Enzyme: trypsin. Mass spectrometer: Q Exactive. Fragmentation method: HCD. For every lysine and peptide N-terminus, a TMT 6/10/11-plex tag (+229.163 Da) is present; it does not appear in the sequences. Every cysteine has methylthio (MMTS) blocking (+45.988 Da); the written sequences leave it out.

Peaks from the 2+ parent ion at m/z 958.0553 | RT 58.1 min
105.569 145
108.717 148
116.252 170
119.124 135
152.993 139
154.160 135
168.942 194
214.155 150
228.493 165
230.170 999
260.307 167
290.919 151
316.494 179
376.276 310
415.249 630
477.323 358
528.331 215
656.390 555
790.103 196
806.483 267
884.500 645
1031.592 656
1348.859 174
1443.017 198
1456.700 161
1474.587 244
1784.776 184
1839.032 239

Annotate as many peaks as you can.
ion	m/z
y(1)	376.276
y(2)	477.323
y(5)	806.483
y(7)	1031.592
b(2)	415.249
b(3)	528.331
b(4)	656.390
b(6)	884.500
cleaved tag	230.170

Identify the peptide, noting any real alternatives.
GQIQLDPQTVETK (prob. 0.90)

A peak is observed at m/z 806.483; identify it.
m/z 806.483 is identified as y(5), representing the last 5 residues (TVETK), charge 1+.

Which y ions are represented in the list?
y1, y2, y5 and y7.

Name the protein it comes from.
Active breakpoint cluster region-related protein (ABR, G1SNE9), residues 699 to 711.

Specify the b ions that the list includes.
b2, b3, b4 and b6.